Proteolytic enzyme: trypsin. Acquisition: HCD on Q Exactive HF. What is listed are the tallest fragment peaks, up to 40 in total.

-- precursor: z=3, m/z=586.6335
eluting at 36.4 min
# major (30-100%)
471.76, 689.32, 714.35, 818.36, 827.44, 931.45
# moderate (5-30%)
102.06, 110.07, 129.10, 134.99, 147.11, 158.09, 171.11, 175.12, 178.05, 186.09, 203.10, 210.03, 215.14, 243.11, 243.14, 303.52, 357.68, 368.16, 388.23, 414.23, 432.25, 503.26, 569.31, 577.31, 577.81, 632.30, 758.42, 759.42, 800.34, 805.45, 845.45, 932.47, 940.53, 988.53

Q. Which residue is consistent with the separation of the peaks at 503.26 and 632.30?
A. The distance between the peaks is 129.04, which fits the residue mass of glutamate (E), 129.04.

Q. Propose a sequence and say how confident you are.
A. VRNTNELIEGEDNVR (prob. 0.99)

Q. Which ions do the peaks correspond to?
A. 102.06 (imm E); 158.09 (y1-NH3); 175.12 (y1); 215.14 (int(EL-CO)); 243.14 (int(EL)); 357.68 (b6 2+); 388.23 (y3); 414.23 (b7 2+); 503.26 (y4); 632.30 (y5); 689.32 (y6); 714.35 (b6); 800.34 (y7-H2O); 818.36 (y7); 827.44 (b7); 931.45 (y8); 940.53 (b8)

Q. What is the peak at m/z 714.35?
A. The identity of the m/z 714.35 peak is b6: the first 6 residues (VRNTNE), charge 1+.